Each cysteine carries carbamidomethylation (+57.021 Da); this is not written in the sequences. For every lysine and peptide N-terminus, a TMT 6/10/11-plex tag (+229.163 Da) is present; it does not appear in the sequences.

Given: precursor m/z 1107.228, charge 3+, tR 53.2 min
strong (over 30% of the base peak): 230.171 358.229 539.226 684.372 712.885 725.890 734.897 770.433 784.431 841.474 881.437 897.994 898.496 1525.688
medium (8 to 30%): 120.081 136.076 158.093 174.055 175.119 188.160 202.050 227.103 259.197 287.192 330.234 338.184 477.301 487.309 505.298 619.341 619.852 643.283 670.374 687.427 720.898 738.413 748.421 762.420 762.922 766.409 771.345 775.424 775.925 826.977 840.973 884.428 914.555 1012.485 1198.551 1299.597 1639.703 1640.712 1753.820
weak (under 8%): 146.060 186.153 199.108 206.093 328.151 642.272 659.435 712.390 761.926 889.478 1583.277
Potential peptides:
- GAFNFDKETVINPETGEQIQSW(+31.99)YR 90%
Mods: dioxidation on W22
Formula: C143[13C]8H225N35[15N]2O47
Monoisotopic mass: 3318.6563 Da
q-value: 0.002
Source protein: Dipeptidyl peptidase 3 (Dpp3, Q99KK7)
Protein's organism: Mus musculus
Peaks accounted for: cleaved tag (230.171) | b6 (881.437) | b9++ (734.897) | b12++ isotope (898.496) | b8++ (684.372) | y3-NH3 (539.226) | b10++ (784.431) | b12++ (897.994) | y12 (1525.688) | b11++ isotope (841.474) | b2 (358.229) | b9-H2O++ (725.890) | b11++ (840.973) | b1 (287.192) | b4 (619.341) | y10 (1299.597) | a2 (330.234) | y1 (175.119) | y4 (643.283) | b7++ (619.852) | y7 (1012.485) | b10-NH3++ (775.925) | y5 (771.345) | b3 (505.298) | b10-H2O++ (775.424) | y9 (1198.551) | internal KE (487.309) | immonium Y (136.076) | y6 (884.428) | a3 (477.301) | internal PE (227.103) | y2 (338.184) | a1 (259.197) | internal KETV (687.427) | b5 (766.409) | immonium F (120.081) | a5 (738.413) | y1-NH3 (158.093) | b12-NH3++ (889.478) | internal PET (328.151) | internal PE-CO (199.108) | internal PETGEQ (642.272)

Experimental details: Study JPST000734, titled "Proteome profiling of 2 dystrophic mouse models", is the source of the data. In terms of species, the sample is from Mus musculus. Recorded for this sample: strain: C57BL/6 background; material: tibialis anterior muscle; health: mixed: healthy and Duchenne muscular dystrophy models; multiplexed genotypes: wild type, mdx, mdx52 (3 mice each); fraction: IEF fraction 43. The protease used was trypsin. The fragmentation method was HCD, and the measurements were made on Q Exactive.